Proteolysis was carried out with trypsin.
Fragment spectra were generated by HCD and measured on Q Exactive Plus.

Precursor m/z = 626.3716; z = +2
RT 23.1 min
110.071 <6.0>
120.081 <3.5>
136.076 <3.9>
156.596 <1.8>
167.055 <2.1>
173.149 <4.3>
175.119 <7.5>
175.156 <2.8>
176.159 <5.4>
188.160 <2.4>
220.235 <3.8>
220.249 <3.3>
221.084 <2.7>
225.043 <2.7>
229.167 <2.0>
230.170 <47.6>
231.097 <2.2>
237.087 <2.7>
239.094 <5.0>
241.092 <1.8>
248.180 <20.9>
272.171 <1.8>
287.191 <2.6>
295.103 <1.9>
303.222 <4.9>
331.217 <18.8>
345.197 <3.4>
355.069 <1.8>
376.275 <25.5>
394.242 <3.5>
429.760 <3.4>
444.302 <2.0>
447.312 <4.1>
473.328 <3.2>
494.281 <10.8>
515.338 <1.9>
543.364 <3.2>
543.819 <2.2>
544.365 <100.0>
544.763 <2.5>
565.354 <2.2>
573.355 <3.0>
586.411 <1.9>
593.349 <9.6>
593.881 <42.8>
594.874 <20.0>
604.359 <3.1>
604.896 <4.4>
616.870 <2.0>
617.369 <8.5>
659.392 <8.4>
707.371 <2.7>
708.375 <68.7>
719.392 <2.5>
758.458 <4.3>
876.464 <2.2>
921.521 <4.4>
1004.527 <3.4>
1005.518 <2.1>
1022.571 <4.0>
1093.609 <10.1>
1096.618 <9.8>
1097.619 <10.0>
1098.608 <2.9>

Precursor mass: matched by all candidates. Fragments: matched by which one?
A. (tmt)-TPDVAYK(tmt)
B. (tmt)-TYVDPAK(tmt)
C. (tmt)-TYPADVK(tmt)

B, i.e. (tmt)-TYVDPAK(tmt). Matched b and y ions stand at 4 for A, 11 for B and 6 for C.

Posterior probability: 99%
Peaks accounted for:
ion	m/z
imm(Y)	136.076
cleaved tag	230.170
a1	303.222
b1	331.217
y1	376.275
y2	447.312
b2	494.281
y3	544.365
a3	565.354
b3	593.349
parent-H2O(2+)	617.369
y4	659.392
b4	708.375
y5	758.458
b6	876.464
y6	921.521